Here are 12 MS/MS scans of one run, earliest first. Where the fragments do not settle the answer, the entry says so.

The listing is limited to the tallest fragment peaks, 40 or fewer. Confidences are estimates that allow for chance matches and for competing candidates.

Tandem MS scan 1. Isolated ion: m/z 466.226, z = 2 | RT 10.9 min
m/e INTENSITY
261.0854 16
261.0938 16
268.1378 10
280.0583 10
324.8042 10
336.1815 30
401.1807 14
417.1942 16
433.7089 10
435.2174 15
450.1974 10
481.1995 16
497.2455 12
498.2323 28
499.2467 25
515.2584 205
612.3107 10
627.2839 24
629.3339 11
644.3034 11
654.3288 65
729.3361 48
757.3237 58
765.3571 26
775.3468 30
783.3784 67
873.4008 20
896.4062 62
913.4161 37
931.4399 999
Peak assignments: 931.44 prec | 515.26 y4 | 783.38 y6-NH3 | 654.33 y5-NH3 | 757.32 b6 | 729.34 a6 | 336.18 y5++ | 498.23 y4-NH3 | 261.09 b2 | 417.19 b3 | 401.18 y3-NH3 | 497.25 y4-H2O
Suggested sequence: MERPNER (confidence 98%)
Calculated mass: 930.4341 Da
Bonds covered: 3 of 6
Measured neutral mass: 930.437 Da

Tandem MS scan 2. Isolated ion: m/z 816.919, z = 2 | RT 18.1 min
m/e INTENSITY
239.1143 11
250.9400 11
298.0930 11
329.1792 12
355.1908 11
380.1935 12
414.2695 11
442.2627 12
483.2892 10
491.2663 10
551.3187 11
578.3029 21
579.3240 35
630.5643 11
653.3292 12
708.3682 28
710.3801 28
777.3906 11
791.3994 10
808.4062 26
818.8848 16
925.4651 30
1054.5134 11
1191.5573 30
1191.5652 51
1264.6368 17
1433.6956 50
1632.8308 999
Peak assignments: 1632.83 prec | 1191.57 y10 | 1433.70 y12 | 579.32 b5 | 925.47 y8 | 710.38 y6 | 708.37 b6 | 808.41 prec-NH3++ | 1264.64 b11 | 329.18 b3 | 380.19 internal ELH | 442.26 b4 | 1054.51 y9 | 414.27 a4 | 791.40 b7-H2O
Suggested sequence: AKELHETNPMLGHR (confidence 99%)
Calculated mass: 1631.8202 Da
Bonds covered: 7 of 13
Measured neutral mass: 1631.823 Da

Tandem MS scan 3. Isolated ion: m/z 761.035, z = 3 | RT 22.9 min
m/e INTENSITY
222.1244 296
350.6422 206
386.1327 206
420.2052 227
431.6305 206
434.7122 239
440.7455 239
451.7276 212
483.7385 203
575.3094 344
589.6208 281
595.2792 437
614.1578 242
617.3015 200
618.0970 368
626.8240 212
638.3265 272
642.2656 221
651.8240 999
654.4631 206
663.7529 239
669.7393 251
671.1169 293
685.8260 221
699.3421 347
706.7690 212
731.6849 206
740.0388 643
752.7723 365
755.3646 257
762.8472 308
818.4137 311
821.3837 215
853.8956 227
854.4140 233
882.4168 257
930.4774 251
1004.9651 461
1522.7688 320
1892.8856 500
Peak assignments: 651.82 b13++ | 1892.89 b19 | 699.34 y13-NH3++ | 575.31 y5 | 755.36 prec-NH3+++ | 882.42 b18++ | 853.90 b17++ | 483.74 b10++
Suggested sequence: GEATHSGQVVHQAVSAM[Oxidation]GEIEK (confidence 60%)
Measured neutral mass: 2280.083 Da

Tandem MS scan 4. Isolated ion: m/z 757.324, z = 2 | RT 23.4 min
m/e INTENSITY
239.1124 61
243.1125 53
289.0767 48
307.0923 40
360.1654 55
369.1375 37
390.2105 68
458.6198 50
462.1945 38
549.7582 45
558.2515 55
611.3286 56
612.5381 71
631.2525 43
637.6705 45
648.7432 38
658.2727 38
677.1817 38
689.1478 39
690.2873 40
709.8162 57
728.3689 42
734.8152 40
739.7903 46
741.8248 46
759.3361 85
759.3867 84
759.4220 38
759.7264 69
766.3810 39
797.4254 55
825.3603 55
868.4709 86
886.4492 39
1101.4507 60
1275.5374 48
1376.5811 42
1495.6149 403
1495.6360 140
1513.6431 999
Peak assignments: 1513.64 prec | 239.11 b2 | 1101.45 y9 | 825.36 y7 | 1275.54 y11 | 1376.58 y12 | 648.74 b11++
Suggested sequence: HTSSFEFC[Carbamidomethyl]ENGAK (confidence 90%)
Calculated mass: 1512.6303 Da
Bonds covered: 5 of 12
Measured neutral mass: 1512.633 Da

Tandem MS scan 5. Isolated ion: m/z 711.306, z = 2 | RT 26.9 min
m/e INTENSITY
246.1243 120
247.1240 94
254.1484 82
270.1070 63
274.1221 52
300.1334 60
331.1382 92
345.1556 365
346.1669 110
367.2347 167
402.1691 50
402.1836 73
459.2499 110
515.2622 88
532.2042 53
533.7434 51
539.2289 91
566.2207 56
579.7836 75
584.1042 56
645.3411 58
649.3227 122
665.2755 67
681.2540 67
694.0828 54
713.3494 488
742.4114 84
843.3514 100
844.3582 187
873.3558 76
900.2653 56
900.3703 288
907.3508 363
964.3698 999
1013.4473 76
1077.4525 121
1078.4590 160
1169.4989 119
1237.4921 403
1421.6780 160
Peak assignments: 964.37 y8 | 1237.49 y10 | 345.16 b3 | 907.35 y7 | 900.37 y8-CH4SO | 1078.46 y9 M+1 | 1077.45 y9 | 843.35 y7-CH4SO | 539.23 y9++ | 515.26 b5 | 1013.45 y9-CH4SO | 681.25 y5 | 566.22 y4 | 274.12 internal IC[Carbamidomethyl]
Suggested sequence: AIC[Carbamidomethyl]IGPEDDM[Oxidation]ER (confidence 99%)
Calculated mass: 1420.5963 Da
Bonds covered: 6 of 11
Measured neutral mass: 1420.597 Da

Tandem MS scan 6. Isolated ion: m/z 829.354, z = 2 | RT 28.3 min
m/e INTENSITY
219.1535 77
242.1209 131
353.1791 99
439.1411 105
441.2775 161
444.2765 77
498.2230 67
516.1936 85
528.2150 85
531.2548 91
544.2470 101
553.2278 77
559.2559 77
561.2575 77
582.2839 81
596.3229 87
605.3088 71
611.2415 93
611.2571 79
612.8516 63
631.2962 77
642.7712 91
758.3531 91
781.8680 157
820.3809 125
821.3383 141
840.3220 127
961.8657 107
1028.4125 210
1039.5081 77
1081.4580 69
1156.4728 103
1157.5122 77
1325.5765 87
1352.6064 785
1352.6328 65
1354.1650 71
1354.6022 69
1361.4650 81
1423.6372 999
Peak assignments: 1423.64 y15 | 1352.61 y14 | 1028.41 y10 | 1156.47 y12 | 758.35 b9 | 611.26 y5 | 559.26 b6 | 1081.46 y11-H2O
Suggested sequence: SM[Oxidation]APVGAGASMADMM[Oxidation]AK (confidence 50%); else SM[Oxidation]APVGAGASMADM[Oxidation]MAK (confidence 40%)
Measured neutral mass: 1656.693 Da

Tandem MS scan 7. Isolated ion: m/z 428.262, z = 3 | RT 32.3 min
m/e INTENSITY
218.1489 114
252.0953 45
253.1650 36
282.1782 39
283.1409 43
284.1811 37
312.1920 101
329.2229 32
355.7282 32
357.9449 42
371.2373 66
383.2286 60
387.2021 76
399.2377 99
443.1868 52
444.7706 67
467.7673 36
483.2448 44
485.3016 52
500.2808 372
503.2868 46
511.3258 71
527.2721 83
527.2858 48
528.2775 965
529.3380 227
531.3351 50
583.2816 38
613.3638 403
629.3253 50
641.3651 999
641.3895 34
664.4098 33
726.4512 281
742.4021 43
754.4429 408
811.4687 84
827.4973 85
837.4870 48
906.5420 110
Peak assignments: 641.37 b5 | 528.28 b4 | 754.44 b6 | 613.36 a5 | 500.28 a4 | 726.45 a6 | 529.34 y5 | 218.15 y2 | 312.19 internal LTP | 399.24 b3 | 511.33 y5-H2O | 371.24 a3 | 383.23 internal TPIA | 837.49 b7-H2O | 467.77 b8-H2O++ | 253.17 b2-NH3
Suggested sequence: LREELLTPIAK (confidence 99%)
Calculated mass: 1281.7656 Da
Bonds covered: 5 of 10
Measured neutral mass: 1281.764 Da

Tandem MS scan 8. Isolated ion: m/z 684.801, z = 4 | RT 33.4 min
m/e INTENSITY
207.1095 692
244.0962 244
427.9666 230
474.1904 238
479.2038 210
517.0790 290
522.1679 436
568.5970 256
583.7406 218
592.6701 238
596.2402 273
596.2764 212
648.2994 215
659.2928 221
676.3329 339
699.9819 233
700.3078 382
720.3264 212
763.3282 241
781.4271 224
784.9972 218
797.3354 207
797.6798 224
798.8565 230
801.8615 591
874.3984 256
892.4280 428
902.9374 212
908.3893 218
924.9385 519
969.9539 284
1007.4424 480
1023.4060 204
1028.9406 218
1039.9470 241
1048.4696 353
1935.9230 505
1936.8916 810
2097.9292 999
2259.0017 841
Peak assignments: 2259.00 y19 | 207.11 a2 | 801.86 y14++ | 924.94 y16++ | 1935.92 y17 | 1007.44 y8 | 892.43 y7 | 1048.47 y18++ | 676.33 y5 | 874.40 y7-H2O | 1039.95 y18-NH3++ | 474.19 internal ESQE
Suggested sequence: SFNEYC[Carbamidomethyl]SFVASDKGHDESQEMLR (confidence 90%)
Calculated mass: 2735.1592 Da
Bonds covered: 8 of 22
Measured neutral mass: 2735.175 Da

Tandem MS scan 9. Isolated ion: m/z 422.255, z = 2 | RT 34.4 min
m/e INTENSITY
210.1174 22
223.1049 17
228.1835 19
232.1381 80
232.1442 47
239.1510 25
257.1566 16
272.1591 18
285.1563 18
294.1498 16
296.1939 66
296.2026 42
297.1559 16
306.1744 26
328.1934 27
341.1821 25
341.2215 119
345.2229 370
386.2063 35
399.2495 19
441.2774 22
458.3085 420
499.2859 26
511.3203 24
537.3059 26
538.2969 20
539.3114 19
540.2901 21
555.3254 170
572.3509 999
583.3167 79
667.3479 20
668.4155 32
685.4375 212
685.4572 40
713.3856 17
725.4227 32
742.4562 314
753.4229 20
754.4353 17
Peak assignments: 572.35 y5 | 458.31 y4 | 345.22 y3 | 742.46 y7 | 685.44 y6 | 555.33 y5-NH3 | 232.14 y2 | 386.21 b4 | 668.42 y6-NH3 | 725.42 y7-NH3 | 328.19 y3-NH3 | 499.29 b5 | 441.28 y4-NH3 | 272.16 b3 | 285.16 internal GLN
Suggested sequence: TGLNLLGR (confidence 99%)
Calculated mass: 842.4974 Da
Bonds covered: 6 of 7
Measured neutral mass: 842.495 Da

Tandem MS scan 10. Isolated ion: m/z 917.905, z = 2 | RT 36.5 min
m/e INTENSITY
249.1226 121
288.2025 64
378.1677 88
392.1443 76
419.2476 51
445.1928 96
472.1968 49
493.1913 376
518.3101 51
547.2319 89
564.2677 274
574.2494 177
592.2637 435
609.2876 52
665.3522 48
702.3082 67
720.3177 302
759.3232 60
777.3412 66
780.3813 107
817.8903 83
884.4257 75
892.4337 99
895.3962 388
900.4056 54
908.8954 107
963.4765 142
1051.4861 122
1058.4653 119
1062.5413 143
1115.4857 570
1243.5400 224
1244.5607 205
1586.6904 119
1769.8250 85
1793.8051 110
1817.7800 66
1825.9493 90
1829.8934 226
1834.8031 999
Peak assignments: 1834.80 prec | 1115.49 y9 | 592.26 b5 | 895.40 y7 | 493.19 b4 | 720.32 b6 | 564.27 a5 | 1243.54 y10 | 574.25 b5-H2O | 1051.49 y9-CH4SO | 249.12 b2 | 1586.69 y13 | 1058.47 y8 | 908.90 prec-H2O++ | 780.38 y6 | 378.17 b3 | 392.14 internal FED | 702.31 b6-H2O | 777.34 b7 | 288.20 y2 | 759.32 b7-H2O | 419.25 y3 | 518.31 y4 | 665.35 y5
Suggested sequence: TFEDVQGYDDM[Oxidation]VMLR (confidence 98%)
Calculated mass: 1833.7913 Da
Bonds covered: 12 of 14
Measured neutral mass: 1833.795 Da

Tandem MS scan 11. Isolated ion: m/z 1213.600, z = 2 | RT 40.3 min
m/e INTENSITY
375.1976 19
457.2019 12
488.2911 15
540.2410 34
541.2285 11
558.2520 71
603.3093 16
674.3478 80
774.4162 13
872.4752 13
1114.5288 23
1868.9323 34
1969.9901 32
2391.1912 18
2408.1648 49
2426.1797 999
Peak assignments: 2426.18 prec | 674.35 y6 | 558.25 b5 | 540.24 b5-H2O | 1868.93 y18 | 1969.99 y19 | 375.20 y3 | 603.31 y5 | 872.48 y8 | 457.20 b4 | 541.23 b5-NH3
Suggested sequence: AQEQTPGDASAQQLEVVADLAER (confidence 90%)
Calculated mass: 2425.1721 Da
Bonds covered: 6 of 22
Measured neutral mass: 2425.185 Da

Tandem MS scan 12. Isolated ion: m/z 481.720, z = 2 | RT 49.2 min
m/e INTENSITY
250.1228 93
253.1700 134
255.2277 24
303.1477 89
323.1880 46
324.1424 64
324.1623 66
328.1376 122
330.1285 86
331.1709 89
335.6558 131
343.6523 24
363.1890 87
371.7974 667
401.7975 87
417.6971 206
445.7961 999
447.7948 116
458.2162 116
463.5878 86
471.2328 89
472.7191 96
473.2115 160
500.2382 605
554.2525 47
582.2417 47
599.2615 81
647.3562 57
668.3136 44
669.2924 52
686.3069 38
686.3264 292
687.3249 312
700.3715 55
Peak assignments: 500.24 y4 | 686.33 y5 | 473.21 prec-NH3++ | 472.72 prec-H2O++ | 669.29 y5-NH3 | 582.24 b4-H2O
Suggested sequence: EFWHMGR (confidence 90%)
Calculated mass: 961.4229 Da
Bonds covered: 2 of 6
Measured neutral mass: 961.425 Da

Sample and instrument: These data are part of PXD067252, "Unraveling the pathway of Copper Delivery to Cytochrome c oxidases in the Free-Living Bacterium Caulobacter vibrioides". The material is from Caulobacter vibrioides NA1000. Recorded for this sample: strain: NA1000; material: whole cells. The digestion used trypsin. Acquired on timsTOF Pro.